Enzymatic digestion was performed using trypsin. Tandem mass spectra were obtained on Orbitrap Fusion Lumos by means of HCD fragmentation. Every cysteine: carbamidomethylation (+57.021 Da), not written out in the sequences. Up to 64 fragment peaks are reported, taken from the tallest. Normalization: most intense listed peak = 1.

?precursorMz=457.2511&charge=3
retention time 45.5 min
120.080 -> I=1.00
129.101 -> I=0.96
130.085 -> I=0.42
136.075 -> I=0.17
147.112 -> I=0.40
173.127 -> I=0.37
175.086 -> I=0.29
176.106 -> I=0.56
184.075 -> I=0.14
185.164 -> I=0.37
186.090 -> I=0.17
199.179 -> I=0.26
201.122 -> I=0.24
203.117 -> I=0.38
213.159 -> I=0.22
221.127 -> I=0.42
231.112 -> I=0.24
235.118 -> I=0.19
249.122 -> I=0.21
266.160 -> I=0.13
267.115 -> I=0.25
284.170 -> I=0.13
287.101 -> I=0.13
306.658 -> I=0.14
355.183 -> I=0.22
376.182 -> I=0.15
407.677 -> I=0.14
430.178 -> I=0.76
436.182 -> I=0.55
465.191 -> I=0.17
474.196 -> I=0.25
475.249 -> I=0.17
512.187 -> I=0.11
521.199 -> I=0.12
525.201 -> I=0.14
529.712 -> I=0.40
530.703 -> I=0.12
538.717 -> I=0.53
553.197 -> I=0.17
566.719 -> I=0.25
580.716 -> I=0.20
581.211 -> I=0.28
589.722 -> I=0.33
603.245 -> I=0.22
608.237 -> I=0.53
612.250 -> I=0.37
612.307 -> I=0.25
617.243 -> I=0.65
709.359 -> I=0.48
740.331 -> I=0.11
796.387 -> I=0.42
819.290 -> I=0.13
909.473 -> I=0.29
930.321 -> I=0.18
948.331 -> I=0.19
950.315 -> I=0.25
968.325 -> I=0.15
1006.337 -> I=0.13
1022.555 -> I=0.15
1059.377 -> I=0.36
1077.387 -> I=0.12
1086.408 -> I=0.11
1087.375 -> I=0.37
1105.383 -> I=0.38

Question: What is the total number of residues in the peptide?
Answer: It contains 12 residues.

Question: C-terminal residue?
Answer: Aspartate (D)

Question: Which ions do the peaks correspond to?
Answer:
120.080,immonium F
221.127,a2
231.112,b2-H2O
249.122,b2
306.658,y5++
355.183,y6++
376.182,y3
475.249,y4
612.307,y5
709.359,y6
796.387,y7
909.473,y8
1022.555,y9

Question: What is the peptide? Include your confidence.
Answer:
1. FTVLISPHVNKD	0.99

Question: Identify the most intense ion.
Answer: That peak, m/z 120.080, is immonium F: the immonium ion of phenylalanine.

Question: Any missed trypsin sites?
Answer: Total missed: 1 (after K11).

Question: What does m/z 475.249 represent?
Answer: m/z 475.249, ion y4, the last 4 residues (VNKD), charge 1+.